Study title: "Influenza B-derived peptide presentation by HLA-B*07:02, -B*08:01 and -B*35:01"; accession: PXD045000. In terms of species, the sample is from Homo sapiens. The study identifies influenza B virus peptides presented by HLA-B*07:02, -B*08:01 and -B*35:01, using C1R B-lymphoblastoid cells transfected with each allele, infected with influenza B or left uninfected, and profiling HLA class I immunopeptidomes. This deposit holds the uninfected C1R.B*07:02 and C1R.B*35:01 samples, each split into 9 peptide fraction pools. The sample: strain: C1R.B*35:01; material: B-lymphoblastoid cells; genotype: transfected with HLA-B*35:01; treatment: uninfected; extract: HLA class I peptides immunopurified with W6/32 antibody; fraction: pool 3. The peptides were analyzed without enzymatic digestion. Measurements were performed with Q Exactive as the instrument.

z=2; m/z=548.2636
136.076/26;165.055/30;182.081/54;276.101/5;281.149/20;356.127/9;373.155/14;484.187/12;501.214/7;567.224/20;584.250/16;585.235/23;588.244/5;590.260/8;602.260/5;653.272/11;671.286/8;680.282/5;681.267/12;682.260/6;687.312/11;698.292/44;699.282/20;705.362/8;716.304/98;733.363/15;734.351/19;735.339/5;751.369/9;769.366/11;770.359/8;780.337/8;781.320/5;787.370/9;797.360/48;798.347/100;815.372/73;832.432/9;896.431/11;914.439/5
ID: QPM[+15.9949]QTNVVY
Estimated probability: 99%
Runners-up: none found
Molecular formula: C47H74N12O16S; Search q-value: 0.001; Protein match: Nuclear factor of activated T-cells, cytoplasmic 3 (NFATC3, Q12968); Location: 803-811; Order not fixed by the main ion series: Q1-M3
Marked peaks:
182.08 → y1 +Y
281.15 → y2 +V
373.16 → b3 +QPM[+15.9949]
501.21 → b4 +Q
602.26 → b5 +T
716.30 → b6 +N
815.37 → b7 +V
914.44 → b8 +V
705.36 → y6-18
356.13 → b3-17
484.19 → b4-17
584.25 → b5-18
585.24 → b5-17
698.29 → b6-18
699.28 → b6-17
751.37 → b7-64
797.36 → b7-18
798.35 → b7-17
896.43 → b8-18
276.10 → int M[+15.9949]Q
588.24 → int PM[+15.9949]QTN
687.31 → int PM[+15.9949]QTNV
136.08 → immonium Y